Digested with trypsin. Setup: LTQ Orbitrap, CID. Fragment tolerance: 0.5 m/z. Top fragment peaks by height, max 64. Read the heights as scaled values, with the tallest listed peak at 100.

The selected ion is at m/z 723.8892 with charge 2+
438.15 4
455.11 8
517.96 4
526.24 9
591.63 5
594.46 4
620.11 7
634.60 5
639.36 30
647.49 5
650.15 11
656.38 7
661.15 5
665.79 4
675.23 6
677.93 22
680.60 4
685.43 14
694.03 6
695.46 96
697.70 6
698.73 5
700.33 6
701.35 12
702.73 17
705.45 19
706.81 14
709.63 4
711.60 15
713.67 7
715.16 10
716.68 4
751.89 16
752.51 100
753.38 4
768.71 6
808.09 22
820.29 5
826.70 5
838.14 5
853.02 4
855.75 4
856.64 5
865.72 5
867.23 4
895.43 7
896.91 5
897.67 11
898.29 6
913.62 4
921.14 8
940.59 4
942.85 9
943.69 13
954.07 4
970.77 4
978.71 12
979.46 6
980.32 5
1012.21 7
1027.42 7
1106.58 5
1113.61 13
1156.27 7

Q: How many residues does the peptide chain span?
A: Residue count: 13.

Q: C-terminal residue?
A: Asparagine (N)

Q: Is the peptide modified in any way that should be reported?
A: No, none to report.

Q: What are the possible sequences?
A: ARNIALLPYTSNN
Est. probability: 0.99
Alternative assignments: none found

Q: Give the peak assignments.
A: b4-17 438.15; b4 455.11; b5 526.24; b6 639.36; y6 695.46; precursor-18^2+ 715.16; b7 752.51; b7 13C 753.38; b10 1113.61

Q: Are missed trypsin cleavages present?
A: The count is 1, after R2.